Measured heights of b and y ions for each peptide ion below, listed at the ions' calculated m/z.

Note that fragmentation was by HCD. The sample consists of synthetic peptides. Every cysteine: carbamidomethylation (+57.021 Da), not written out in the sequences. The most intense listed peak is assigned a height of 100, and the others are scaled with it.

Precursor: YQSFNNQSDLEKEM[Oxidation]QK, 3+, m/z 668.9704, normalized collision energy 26
(147.113, 6) y1; (275.171, 3) y2; (292.129, 48) b2; (379.161, 5) b3; (422.207, 8) y3; (518.753, 3) y8^2+; (551.249, 14) y4; (683.319, 5) y11^2+;
(740.341, 22) y12^2+; (792.352, 2) b13^2+; (808.387, 2) y6; (813.875, 15) y13^2+; (857.391, 100) y14^2+; (921.420, 8) y15^2+; (1036.498, 4) y8; (1365.631, 2) y11

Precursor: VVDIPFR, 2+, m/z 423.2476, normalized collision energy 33
(175.119, 16) y1; (199.144, 16) b2; (314.171, 17) b3; (322.187, 2) y2; (419.240, 49) y3; (532.324, 70) y4; (647.351, 100) y5; (746.420, 21) y6

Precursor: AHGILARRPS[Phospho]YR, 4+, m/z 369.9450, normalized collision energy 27
(175.119, 26) y1; (209.103, 70) b2; (266.125, 8) b3; (292.516, 5) b8^3+; (338.182, 18) y2; (379.209, 13) b4; (404.552, 6) y9^3+; (423.559, 100) y10^3+;
(469.245, 26) y11^3+; (493.240, 7) y7^2+; (549.782, 26) y8^2+; (634.835, 4) y10^2+

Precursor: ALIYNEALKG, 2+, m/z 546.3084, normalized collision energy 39
(185.128, 100) b2; (204.134, 61) y2; (298.213, 12) b3; (317.218, 27) y3; (388.255, 20) y4; (517.298, 11) y5; (631.341, 21) y6; (704.361, 3) b6;
(794.404, 36) y7; (907.488, 13) y8

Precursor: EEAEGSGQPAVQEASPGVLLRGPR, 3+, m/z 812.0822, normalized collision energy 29
(259.092, 11) b2; (329.193, 1) y3; (330.130, 6) b3; (459.172, 3) b4; (482.806, 2) y9^2+; (526.322, 1) y10^2+; (561.841, 4) y11^2+; (626.362, 4) y12^2+;
(690.391, 10) y13^2+; (739.926, 6) y14^2+; (775.444, 4) y15^2+; (788.306, 1) b8; (823.970, 100) y16^2+; (888.000, 6) y17^2+; (916.510, 26) y18^2+; (960.026, 14) y19^2+;
(988.537, 48) y20^2+; (1053.059, 16) y21^2+; (1088.577, 16) y22^2+

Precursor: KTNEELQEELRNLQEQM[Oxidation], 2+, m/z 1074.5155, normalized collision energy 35
(166.053, 100) y1; (230.150, 25) b2; (294.112, 48) y2; (344.193, 20) b3; (423.154, 8) y3; (473.235, 33) b4; (551.213, 12) y4; (602.278, 53) b5;
(664.297, 5) y5; (685.849, 6) b11^2+; (715.362, 52) b6; (742.871, 11) b12^2+; (778.340, 5) y6; (799.413, 28) b13^2+; (843.421, 25) b7; (863.442, 42) b14^2+;
(927.963, 48) b15^2+; (934.441, 28) y7; (972.463, 20) b8; (991.993, 47) b16^2+; (1047.525, 19) y8; (1101.506, 19) b9; (1176.568, 19) y9; (1214.590, 16) b10;
(1305.610, 16) y10; (1370.691, 22) b11; (1433.669, 12) y11; (1484.734, 6) b12

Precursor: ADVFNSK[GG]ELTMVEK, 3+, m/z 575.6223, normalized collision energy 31
(147.113, 32) y1; (187.071, 52) b2; (276.155, 38) y2; (286.140, 36) b3; (375.224, 33) y3; (506.264, 32) y4; (546.292, 16) y8^2+; (589.808, 36) y9^2+;
(607.312, 76) y5; (646.829, 30) y10^2+; (720.364, 100) y11^2+; (769.898, 36) y12^2+; (849.439, 83) y7; (1005.464, 8) b8; (1091.577, 18) y8; (1178.609, 20) y9;
(1292.651, 12) y10

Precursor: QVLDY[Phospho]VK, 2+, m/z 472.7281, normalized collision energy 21
(147.113, 7) y1; (228.134, 20) b2; (246.181, 10) y2; (341.218, 3) b3; (359.165, 100) y5^2+; (408.699, 2) y6^2+; (489.211, 26) y3; (604.238, 83) y4;
(717.322, 80) y5; (798.343, 1) b6; (816.390, 4) y6

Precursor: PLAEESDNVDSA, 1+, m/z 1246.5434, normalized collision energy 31
(211.144, 56) b2; (282.181, 69) b3; (411.224, 98) b4; (540.266, 100) b5; (627.298, 38) b6; (742.325, 99) b7; (856.368, 91) b8; (955.437, 86) b9;
(1070.464, 52) b10

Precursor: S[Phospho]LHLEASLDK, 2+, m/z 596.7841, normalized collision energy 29
(147.113, 43) y1; (262.140, 43) y2; (375.224, 7) y3; (418.149, 17) b3; (456.743, 100) y8^2+; (462.256, 12) y4; (513.285, 16) y9^2+; (531.233, 5) b4;
(533.293, 19) y5; (660.275, 5) b5; (662.336, 40) y6; (731.312, 4) b6; (775.420, 89) y7; (818.344, 5) b7; (912.479, 12) y8; (1046.455, 6) b9

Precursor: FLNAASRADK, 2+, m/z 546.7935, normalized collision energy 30
(147.113, 12) y1; (261.160, 31) b2; (262.140, 3) y2; (333.177, 2) y3; (359.696, 2) y7^2+; (375.203, 14) b3; (416.717, 29) y8^2+; (446.240, 4) b4;
(473.259, 28) y9^2+; (489.278, 4) y4; (576.310, 16) y5; (647.347, 32) y6; (718.384, 34) y7; (831.447, 3) b8; (832.427, 100) y8; (945.511, 7) y9;
(946.474, 10) b9

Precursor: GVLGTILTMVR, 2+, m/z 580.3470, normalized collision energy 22
(157.097, 25) b2; (175.119, 8) y1; (270.181, 32) b3; (274.187, 8) y2; (327.203, 14) b4; (405.228, 19) y3; (417.249, 3) y7^2+; (428.250, 20) b5;
(502.302, 90) y9^2+; (506.276, 51) y4; (541.334, 19) b6; (551.836, 2) y10^2+; (619.360, 85) y5; (654.419, 10) b7; (732.444, 49) y6; (755.466, 5) b8;
(833.491, 31) y7; (886.507, 2) b9; (890.513, 100) y8; (985.575, 8) b10; (1003.597, 32) y9

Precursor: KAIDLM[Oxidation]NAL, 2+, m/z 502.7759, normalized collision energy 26
(132.102, 34) y1; (200.139, 3) b2; (203.139, 14) y2; (313.223, 28) b3; (317.182, 5) y3; (344.689, 33) b6^2+; (401.710, 71) b7^2+; (428.250, 13) b4;
(437.229, 63) b8^2+; (464.217, 6) y4; (541.334, 26) b5; (577.301, 1) y5; (688.370, 54) b6; (802.413, 100) b7; (873.450, 54) b8

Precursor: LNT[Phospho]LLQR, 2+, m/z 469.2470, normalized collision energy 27
(175.119, 23) y1; (228.134, 49) b2; (265.176, 3) y4^2+; (303.178, 43) y2; (409.148, 19) b3; (412.705, 11) y6^2+; (416.262, 100) y3; (522.232, 4) b4;
(529.346, 47) y4; (635.316, 1) b5; (710.360, 15) y5; (824.403, 28) y6